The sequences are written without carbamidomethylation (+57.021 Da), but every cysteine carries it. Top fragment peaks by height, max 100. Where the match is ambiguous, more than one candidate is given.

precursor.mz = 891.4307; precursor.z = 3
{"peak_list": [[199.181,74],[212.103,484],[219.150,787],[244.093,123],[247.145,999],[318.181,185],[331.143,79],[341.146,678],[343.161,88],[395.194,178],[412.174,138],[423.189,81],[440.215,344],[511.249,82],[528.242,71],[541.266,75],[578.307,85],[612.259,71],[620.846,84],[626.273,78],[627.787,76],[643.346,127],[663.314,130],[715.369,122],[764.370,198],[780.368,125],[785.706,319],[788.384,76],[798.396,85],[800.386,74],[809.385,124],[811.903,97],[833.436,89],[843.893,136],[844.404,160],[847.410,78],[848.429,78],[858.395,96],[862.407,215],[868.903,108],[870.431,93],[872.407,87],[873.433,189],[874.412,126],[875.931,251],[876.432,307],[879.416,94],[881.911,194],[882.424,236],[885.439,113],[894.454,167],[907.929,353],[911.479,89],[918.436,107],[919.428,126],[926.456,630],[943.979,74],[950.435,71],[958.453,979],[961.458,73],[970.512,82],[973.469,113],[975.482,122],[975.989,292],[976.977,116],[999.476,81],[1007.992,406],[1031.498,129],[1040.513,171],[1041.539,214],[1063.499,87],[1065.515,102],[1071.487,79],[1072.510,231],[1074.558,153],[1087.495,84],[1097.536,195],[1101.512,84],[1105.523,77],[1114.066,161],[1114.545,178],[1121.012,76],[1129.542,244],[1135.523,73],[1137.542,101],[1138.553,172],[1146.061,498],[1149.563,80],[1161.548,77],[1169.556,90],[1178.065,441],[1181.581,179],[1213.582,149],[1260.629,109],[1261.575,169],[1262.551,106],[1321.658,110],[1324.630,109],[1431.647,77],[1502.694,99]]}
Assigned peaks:
  247.145 b2
  958.453 y15++
  219.150 a2
  341.146 internal PNE
  926.456 y15-CH4SO++
  1146.061 y19-CH4SO++
  1178.065 y19++
  1007.992 y16++
  907.929 y14++
  440.215 internal PNEV
  785.706 y19+++
  876.432 y14-CH4SO++ isotope
  975.989 y16-CH4SO++
  875.931 y14-CH4SO++
  1129.542 y18++
  1072.510 y17++
  862.407 y6
  1097.536 y18-CH4SO++
  318.181 b3
  1181.581 y20-CH4SO++
  1138.553 y8
  1040.513 y17-CH4SO++
  1074.558 y8-CH4SO
  1213.582 y20++
  843.893 y12++
  809.385 y20+++
  715.369 y5
  975.482 y7
  885.439 parent-H2O+++
  1324.630 y9
  1260.629 y9-CH4SO
  811.903 y12-CH4SO++
  879.416 y13++
  1169.556 y19-NH3++
  343.161 internal NEV
  1063.499 y17-H2O++
  578.307 y4
  423.189 y6-NH3++
  999.476 y16-NH3++
  1121.012 y18-NH3++
  541.266 internal PNEVT
  800.386 y11++
First choice: VFAPNEVTGASQFWYLM(+15.99)HQM(+15.99)RK (0.99)
Molecular formula: C121H178N32O33S2
Mass error: +1.0 ppm
Cleavages seen: 16 of 21
Protein: Ribosomal protein L18 (Esi_0321_0011, D8LL36)
Observed mass: 2671.270 Da
Residues whose order the peaks leave open: V1-F2, Q12-F13, Q19-K22

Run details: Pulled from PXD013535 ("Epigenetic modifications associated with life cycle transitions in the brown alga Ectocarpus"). Sample species: Ectocarpus siliculosus. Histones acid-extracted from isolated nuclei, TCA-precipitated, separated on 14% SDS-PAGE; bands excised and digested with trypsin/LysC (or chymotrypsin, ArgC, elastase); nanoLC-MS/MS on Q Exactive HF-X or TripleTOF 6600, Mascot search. Sample details: strain: Ec32; material: histones from isolated nuclei; extract: acid-extracted histones, SDS-PAGE gel band, protease digest. Protease for the digest: trypsin. Tandem mass spectra were obtained on Q Exactive HF-X by means of HCD fragmentation.